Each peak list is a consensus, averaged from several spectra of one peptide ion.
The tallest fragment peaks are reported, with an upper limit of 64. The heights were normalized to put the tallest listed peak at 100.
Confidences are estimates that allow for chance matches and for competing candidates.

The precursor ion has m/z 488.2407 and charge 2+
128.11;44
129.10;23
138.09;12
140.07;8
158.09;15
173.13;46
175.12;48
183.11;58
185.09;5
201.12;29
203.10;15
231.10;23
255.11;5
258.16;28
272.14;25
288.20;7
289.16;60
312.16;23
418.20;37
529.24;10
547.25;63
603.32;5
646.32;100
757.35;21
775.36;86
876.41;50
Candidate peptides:
* VTEVEENR - 99%
PTMs: none
Elemental formula: C39H66N12O17
Monoisotopic mass: 974.4669 Da
Intensity explained: 84%
Bond coverage: 7 of 7
Peak annotations: 158.09 y_1-NH3; 173.13 a_2; 175.12 y_1; 183.11 b_2-H2O; 201.12 b_2; 203.10 internal TE-CO; 231.10 internal TE; 272.14 y_2-NH3; 289.16 y_2; 312.16 b_3-H2O; 418.20 y_3; 529.24 y_4-H2O; 547.25 y_4; 646.32 y_5; 757.35 y_6-H2O; 775.36 y_6; 876.41 y_7

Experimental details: The sample was taken from Homo sapiens. The method of fragmentation was HCD.